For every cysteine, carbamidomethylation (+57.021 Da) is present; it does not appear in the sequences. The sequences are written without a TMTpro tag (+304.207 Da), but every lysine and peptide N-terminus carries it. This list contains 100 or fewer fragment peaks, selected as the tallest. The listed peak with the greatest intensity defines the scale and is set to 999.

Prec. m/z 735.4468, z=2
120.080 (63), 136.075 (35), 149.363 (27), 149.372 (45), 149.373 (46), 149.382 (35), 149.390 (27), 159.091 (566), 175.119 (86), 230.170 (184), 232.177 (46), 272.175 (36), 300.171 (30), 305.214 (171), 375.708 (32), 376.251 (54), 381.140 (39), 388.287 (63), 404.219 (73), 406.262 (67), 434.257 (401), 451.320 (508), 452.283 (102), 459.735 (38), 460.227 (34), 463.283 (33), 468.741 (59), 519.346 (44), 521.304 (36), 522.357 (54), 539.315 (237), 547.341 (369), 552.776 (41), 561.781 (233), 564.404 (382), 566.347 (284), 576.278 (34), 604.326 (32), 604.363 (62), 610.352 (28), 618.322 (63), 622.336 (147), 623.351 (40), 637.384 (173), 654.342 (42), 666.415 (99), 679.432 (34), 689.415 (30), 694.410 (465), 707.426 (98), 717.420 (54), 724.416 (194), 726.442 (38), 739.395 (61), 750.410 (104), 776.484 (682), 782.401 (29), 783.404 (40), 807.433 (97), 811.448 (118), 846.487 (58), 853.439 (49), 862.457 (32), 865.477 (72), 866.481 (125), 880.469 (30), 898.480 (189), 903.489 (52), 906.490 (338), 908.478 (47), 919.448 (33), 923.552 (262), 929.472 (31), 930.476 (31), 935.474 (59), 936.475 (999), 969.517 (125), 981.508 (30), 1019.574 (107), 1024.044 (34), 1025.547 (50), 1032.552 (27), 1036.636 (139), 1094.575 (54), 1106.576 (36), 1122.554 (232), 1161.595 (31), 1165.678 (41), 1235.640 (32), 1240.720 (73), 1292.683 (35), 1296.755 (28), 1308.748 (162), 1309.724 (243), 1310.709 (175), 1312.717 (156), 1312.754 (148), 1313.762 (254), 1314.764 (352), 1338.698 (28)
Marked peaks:
451.32: y1
564.40: y2
679.43: y3
776.48: y4
923.55: y5
1036.64: y6
434.26: b1
547.34: b2
694.41: b3
906.49: b5
1019.57: b6
406.26: a1
519.35: a2
666.42: a3
726.44: precursor-H2O++
120.08: imm(F)
305.21: intact tag
Match: EIFPDIK [0.99]
Mass error: +0.3 ppm
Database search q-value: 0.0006
Source protein: DNA-binding protein RFX5 (RFX5, P48382)
Protein positions: 141-147
Precursor neutral mass: 1468.879 Da
Residues the ladder does not order: none
Likely co-fragmented peptide: TM(ox)TQFLEQGEATLSVAR, 3+, precursor 734.72. Ions: y1 175.12, b3 654.34, b4 782.40, y9 903.49, b5 929.47

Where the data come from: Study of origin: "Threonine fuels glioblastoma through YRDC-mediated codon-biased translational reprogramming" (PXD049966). The material is from Homo sapiens. Sample details: strain: GSC456; material: glioblastoma stem cells; health: glioblastoma; fraction: 04. Proteins were digested with trypsin. Measured on Orbitrap Fusion Lumos (HCD).